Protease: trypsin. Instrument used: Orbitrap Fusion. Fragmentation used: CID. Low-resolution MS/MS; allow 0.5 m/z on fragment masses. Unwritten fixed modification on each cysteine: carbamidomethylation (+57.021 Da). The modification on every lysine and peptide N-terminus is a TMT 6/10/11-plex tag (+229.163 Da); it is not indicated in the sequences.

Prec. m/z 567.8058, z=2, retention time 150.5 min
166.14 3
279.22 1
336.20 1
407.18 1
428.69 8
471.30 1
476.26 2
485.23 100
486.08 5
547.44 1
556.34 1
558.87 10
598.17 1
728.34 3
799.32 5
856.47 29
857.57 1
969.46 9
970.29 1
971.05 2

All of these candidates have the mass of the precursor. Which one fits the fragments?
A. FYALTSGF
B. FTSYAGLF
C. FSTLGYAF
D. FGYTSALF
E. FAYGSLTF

Answer: B, FTSYAGLF.

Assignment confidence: confident, 99%
Assigned peaks: 166.14 = y(1), 279.22 = y(2), 336.20 = y(3), 728.34 = b(4), 799.32 = b(5), 856.47 = b(6), 969.46 = b(7), 558.87 = precursor-H2O++, 857.57 = b(6) 13C, 970.29 = b(7) 13C